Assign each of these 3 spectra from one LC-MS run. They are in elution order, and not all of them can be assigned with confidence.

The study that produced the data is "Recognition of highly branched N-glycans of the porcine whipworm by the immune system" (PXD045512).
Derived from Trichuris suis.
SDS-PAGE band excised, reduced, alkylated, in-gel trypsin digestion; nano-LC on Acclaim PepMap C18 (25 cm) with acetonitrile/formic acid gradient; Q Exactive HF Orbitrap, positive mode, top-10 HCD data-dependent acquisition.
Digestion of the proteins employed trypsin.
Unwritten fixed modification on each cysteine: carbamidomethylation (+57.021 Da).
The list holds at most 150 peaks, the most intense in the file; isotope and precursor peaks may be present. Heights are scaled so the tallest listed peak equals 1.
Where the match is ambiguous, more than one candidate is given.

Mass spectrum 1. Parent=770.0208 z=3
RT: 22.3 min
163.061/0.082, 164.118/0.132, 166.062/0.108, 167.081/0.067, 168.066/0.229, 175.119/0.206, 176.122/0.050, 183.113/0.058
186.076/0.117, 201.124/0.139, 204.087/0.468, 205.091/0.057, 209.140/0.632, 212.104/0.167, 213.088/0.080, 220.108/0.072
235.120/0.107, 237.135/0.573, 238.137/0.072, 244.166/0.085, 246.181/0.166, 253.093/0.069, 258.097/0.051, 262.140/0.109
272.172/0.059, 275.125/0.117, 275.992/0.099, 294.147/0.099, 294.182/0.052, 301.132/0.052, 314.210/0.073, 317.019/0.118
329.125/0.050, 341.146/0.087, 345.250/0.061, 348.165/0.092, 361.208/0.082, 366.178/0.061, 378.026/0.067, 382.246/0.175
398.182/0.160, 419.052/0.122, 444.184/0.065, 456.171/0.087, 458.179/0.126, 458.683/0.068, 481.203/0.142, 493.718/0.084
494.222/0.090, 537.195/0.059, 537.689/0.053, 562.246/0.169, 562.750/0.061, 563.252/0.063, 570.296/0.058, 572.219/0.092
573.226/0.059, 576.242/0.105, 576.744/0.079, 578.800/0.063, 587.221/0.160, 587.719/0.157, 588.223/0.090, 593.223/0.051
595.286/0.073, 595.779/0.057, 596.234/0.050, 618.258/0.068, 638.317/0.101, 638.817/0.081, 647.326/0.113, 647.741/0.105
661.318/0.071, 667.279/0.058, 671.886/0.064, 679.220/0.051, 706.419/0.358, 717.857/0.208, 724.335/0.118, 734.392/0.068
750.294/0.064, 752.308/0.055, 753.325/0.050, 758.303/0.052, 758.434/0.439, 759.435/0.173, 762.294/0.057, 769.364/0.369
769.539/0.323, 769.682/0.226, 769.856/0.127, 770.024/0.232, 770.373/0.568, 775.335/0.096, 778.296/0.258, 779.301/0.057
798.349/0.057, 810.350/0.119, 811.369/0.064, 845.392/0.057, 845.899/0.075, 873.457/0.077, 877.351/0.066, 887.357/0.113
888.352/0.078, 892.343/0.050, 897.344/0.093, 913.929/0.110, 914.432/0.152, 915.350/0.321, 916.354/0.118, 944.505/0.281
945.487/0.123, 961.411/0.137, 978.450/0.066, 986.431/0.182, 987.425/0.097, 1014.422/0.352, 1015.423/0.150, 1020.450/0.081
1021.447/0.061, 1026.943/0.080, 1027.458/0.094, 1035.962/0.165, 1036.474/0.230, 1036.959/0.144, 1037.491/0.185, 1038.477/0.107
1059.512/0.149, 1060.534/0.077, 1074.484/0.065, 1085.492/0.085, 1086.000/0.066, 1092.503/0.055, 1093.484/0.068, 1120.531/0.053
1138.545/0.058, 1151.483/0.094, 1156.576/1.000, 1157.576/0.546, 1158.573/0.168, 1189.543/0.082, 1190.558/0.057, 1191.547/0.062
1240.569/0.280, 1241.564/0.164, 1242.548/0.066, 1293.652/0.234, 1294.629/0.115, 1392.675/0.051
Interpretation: HVEDHCHVHPDADGYRPPVA
Confidence in the match: fairly confident, 85%
Annotated peaks: a2 = 209.14, b2 = 237.14, b8 = 1014.42, b7 = 915.35, b6 = 778.30, y18(2+) = 1036.47, a8 = 986.43, y16(2+) = 914.43, b8 M+1 = 1015.42, b4 = 481.20, b7(2+) = 458.18, y9 = 945.49, y19(3+) = 724.34, b7 M+1 = 916.35, y12 = 1294.63, a7 = 887.36, b9(2+) = 576.24, y18-H2O(2+) = 1027.46, b9 = 1151.48, b7-H2O = 897.34, b3-H2O = 348.17, PDADG internal = 456.17, b9(2+) M+1 = 576.74, a7 M+1 = 888.35, y15(2+) = 845.90, b2 M+1 = 238.14, b5 = 618.26, b7(2+) M+1 = 458.68, b3 = 366.18, b6 M+1 = 779.30, PPV internal = 294.18

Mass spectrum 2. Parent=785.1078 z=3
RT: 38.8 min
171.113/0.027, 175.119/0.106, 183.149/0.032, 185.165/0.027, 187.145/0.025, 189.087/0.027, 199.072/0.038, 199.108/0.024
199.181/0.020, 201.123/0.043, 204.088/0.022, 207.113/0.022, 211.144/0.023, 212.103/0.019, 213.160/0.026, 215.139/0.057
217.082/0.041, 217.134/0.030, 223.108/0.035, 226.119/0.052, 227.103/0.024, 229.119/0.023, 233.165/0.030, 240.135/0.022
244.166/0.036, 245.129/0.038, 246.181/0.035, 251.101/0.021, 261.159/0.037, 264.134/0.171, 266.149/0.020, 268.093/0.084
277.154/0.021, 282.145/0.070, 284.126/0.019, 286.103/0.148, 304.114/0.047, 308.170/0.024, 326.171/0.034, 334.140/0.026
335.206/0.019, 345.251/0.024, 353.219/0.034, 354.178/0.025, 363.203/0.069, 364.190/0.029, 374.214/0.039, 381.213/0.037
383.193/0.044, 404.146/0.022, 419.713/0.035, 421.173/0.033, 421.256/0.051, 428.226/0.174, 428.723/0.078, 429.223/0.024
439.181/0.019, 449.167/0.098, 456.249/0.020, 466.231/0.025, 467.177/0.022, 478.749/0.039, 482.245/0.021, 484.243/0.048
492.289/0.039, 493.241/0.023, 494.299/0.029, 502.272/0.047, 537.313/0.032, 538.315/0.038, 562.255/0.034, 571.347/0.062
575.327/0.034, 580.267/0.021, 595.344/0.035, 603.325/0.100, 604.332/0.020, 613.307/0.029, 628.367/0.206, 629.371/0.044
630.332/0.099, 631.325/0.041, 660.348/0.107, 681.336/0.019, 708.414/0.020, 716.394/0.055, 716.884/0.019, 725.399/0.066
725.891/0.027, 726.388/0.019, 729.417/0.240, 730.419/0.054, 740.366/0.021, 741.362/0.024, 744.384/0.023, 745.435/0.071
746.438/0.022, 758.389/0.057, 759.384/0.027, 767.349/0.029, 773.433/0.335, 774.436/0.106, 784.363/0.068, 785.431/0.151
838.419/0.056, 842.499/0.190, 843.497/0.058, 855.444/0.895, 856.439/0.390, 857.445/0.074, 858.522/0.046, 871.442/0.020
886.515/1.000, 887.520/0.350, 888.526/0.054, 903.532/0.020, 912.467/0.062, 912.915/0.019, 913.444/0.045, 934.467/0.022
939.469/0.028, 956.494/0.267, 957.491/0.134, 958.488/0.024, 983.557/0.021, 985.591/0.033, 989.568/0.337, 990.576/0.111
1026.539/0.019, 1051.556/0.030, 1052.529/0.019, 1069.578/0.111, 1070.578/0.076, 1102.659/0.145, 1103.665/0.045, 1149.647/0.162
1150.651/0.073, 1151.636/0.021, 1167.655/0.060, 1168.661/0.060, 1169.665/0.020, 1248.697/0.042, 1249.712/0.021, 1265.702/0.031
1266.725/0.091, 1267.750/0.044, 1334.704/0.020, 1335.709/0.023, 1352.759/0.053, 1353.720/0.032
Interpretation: Q(+0.98)ALGIHGLLPPSVLTPQQQAQR
Confidence in the match: fairly confident, 85%
Annotated peaks: b9-H2O = 886.52, y7 = 855.44, b9-H2O M+1 = 887.52, b8-H2O = 773.43, y8 = 956.49, y7(2+) = 428.23, PPS-H2O internal = 264.13, y8 M+1 = 957.49, y9 = 1069.58, b7-H2O = 660.35, y1 = 175.12, b8-H2O M+1 = 774.44, b6-H2O = 603.33, y5 = 630.33, b13-H2O = 1266.73, y9 M+1 = 1070.58, PPS internal = 282.15, y13(2+) = 725.40, b12-H2O = 1167.66, b12-H2O M+1 = 1168.66, LT internal = 215.14, y6 = 758.39, y7-NH3 = 838.42, y13-H2O(2+) = 716.39, b9-H2O M+2 = 888.53, PQ internal = 226.12, LGIH internal = 421.26, y4 = 502.27, y8(2+) = 478.75, y3 = 374.21, b10-H2O(2+) = 492.29, PPSV internal = 381.21, y7-NH3(2+) = 419.71, PPSVLT internal = 595.34, LP-CO internal = 183.15, y9-H2O = 1051.56, y5-NH3 = 613.31, PPSVL internal = 494.30, y8-NH3 = 939.47, VL-CO internal = 185.17, LG internal = 171.11, VL internal = 213.16, PQQ internal = 354.18, LT-CO internal = 187.15, GIH internal = 308.17, y8 M+2 = 958.49, TP internal = 199.11, y6-NH3 = 741.36, LP internal = 211.14, y12-NH3 = 1335.71, b10-H2O = 983.56, y12-H2O = 1334.70, b6-H2O M+1 = 604.33, b12-H2O M+2 = 1169.67, PQQQAQ internal = 681.34, y13-NH3(2+) = 716.88

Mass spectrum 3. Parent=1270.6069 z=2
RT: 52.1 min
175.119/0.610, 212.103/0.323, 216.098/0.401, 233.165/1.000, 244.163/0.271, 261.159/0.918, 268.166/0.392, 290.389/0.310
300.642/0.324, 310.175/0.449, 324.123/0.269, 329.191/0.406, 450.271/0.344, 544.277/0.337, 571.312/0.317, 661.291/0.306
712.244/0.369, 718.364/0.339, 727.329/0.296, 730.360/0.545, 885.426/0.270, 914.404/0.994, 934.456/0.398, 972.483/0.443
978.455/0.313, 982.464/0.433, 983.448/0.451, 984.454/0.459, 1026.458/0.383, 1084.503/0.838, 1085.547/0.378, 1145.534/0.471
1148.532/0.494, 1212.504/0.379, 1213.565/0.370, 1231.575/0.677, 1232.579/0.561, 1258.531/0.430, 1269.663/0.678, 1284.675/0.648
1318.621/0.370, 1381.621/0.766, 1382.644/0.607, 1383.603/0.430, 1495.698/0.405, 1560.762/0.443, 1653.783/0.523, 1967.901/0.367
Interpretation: FLFYGAGEASIGIANLTCM(+15.99)AMER at M+2
Confidence in the match: tentative, 55%
Runners-up: FLFYGAGEASIGIANLTCMAM(+15.99)ER at M+2 (doubtful, 30%)
These differ only in where the modification sits.
Annotated peaks (top candidate): a2 = 233.17, b2 = 261.16, y1 = 175.12, y12 = 1382.64, y15 = 1653.78, y19(2+) = 984.45, y13 = 1495.70, y10 = 1212.50, b12 = 1213.57, y12-CH4SO = 1318.62, y19 = 1967.90, b8 = 885.43